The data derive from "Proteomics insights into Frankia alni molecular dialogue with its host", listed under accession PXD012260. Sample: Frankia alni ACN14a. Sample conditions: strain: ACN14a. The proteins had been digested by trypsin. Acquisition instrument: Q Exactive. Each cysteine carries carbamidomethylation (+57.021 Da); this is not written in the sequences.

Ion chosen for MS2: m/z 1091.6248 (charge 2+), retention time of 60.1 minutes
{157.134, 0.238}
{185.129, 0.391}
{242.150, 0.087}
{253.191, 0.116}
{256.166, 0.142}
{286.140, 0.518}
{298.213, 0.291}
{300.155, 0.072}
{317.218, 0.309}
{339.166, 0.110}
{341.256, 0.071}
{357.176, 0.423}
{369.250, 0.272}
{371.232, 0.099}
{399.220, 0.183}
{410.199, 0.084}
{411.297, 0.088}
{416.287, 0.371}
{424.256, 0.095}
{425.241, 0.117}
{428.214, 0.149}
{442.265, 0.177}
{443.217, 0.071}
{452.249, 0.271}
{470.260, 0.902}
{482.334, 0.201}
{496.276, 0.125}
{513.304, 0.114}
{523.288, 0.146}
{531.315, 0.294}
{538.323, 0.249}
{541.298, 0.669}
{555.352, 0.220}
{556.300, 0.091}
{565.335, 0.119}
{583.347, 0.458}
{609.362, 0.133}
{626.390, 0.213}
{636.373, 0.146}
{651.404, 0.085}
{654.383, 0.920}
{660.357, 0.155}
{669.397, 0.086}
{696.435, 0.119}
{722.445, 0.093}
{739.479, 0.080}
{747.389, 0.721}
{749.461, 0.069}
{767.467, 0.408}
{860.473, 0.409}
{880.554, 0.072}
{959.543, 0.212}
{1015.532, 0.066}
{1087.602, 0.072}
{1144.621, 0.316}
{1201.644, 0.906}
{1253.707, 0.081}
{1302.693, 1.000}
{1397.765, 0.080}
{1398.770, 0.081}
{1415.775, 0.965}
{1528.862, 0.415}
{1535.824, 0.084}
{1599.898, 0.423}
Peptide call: AILGDIAILTGGQVISEDVGLK - very high, 99%
Modified residues: none
Molecular formula: C97H168N24O32
Calculated monoisotopic mass: 2181.2256 Da
Mass error: +4.3 ppm
Bonds covered: 17 of 21
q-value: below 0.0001
Precursor neutral mass: 2181.235 Da
Ions assigned:
157.13,a2
185.13,b2
286.14,internal-LGD
298.21,b3
300.16,internal-DIA
317.22,y3
357.18,internal-GDIA
411.30,internal-IAIL
416.29,y4
442.27,a5
452.25,b5-H2O
470.26,b5
513.30,y5-H2O
531.32,y5
555.35,a6
565.34,b6-H2O
583.35,b6
626.39,a7
636.37,b7-H2O
654.38,b7
660.36,y6
747.39,y7
749.46,b8-H2O
767.47,b8
860.47,y8
880.55,b9
959.54,y9
1087.60,y10
1144.62,y11
1201.64,y12
1302.69,y13
1397.77,y14-H2O
1398.77,y14-H2O 13C
1415.78,y14
1528.86,y15
1599.90,y16